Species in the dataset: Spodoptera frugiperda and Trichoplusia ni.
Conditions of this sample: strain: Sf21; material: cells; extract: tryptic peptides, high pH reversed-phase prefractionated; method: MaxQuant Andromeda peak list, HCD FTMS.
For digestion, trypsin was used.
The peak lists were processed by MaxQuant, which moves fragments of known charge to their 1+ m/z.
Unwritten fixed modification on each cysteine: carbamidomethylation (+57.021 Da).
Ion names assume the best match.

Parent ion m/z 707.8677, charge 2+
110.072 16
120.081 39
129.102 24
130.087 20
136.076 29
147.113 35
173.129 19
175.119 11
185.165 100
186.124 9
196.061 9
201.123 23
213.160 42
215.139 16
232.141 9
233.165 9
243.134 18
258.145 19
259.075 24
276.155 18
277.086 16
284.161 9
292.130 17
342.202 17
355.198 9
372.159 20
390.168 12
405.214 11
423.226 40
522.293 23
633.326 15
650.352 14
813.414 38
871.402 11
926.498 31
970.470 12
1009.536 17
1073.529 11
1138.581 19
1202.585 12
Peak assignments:
147.113,y1
276.155,y2
423.226,y3
522.293,y4
650.352,y5
813.414,y6
926.498,y7
1073.529,y8
1202.585,y9
213.160,b2
342.202,b3
129.102,y1-H2O
130.087,y1-NH3
258.145,y2-H2O
405.214,y3-H2O
633.326,y5-NH3
1009.536,y8-CH4SO
1138.581,y9-CH4SO
185.165,a2
215.139,int LE-CO
243.134,int LE
259.075,int EM(ox)-H2O
277.086,int EM(ox)
292.130,int YQ
372.159,int LEM(ox)-H2O
390.168,int LEM(ox)
120.081,imm(F)
136.076,imm(Y)
Best candidate: VLEM(ox)LYQVFEK
Match probability: 0.99
Other contenders: none
Formula: C66H103N13O19S | Calculated mass: 1413.7214 Da | Mass error: -0.4 ppm | Bond coverage: 9 of 10 | Precursor neutral mass: 1413.721 Da | Residues whose order the peaks leave open: V1-L2